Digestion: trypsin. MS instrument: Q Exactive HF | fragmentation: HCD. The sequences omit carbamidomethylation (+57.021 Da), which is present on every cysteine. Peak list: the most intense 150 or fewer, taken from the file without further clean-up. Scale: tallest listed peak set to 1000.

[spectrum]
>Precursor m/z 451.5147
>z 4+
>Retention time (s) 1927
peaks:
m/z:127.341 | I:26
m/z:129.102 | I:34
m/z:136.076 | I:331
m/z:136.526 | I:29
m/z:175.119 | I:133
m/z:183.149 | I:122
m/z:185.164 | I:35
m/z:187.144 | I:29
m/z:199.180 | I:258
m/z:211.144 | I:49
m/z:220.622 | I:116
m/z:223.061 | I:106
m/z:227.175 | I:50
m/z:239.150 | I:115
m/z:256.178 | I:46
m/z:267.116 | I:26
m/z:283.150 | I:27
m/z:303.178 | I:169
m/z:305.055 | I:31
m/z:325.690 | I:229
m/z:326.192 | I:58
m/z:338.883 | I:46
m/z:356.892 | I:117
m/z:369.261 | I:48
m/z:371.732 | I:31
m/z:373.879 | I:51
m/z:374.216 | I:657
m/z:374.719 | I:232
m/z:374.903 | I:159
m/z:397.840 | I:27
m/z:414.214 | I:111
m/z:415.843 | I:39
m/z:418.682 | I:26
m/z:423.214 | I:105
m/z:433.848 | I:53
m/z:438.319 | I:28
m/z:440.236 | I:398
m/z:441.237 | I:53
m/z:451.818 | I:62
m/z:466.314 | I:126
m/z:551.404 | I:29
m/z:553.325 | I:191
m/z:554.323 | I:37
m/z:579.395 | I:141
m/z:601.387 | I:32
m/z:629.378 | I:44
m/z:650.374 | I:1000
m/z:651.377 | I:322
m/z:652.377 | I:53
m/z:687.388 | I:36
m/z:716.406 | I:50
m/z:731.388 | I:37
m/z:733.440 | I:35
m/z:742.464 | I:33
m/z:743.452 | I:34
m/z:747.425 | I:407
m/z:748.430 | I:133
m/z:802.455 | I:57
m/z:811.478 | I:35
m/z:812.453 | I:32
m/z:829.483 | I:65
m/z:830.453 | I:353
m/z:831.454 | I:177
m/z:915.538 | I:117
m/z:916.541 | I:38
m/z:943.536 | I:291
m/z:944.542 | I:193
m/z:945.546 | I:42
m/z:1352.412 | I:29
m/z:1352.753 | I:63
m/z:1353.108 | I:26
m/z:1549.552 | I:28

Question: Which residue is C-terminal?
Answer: R = arginine.

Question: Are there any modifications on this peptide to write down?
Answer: No, nothing to report.

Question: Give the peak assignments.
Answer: 650.37 y6; 374.22 y7(2+); 747.43 y7; 440.24 y4; 136.08 imm Y; 651.38 y6 13C; 199.18 a2; 374.72 y7(2+) 13C; 325.69 y6(2+); 553.33 y5; 303.18 y3; 579.40 b5; 748.43 y7 13C; 175.12 y1; 466.31 internal LVRP; 183.15 internal PL-28; 220.62 y4(2+); 423.21 y4-17; 326.19 y6(2+) 13C; 652.38 y6 13C2; 441.24 y4 13C; 227.18 b2; 211.14 internal PL; 369.26 internal LVR; 256.18 internal VR; 551.40 a5

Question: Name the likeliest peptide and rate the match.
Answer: ILVRPLYSNPPIHGAR
Estimated confidence: 98%
Alternatives: none close

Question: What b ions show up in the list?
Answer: b2 and b5.

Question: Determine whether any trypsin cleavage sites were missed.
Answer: No site was missed.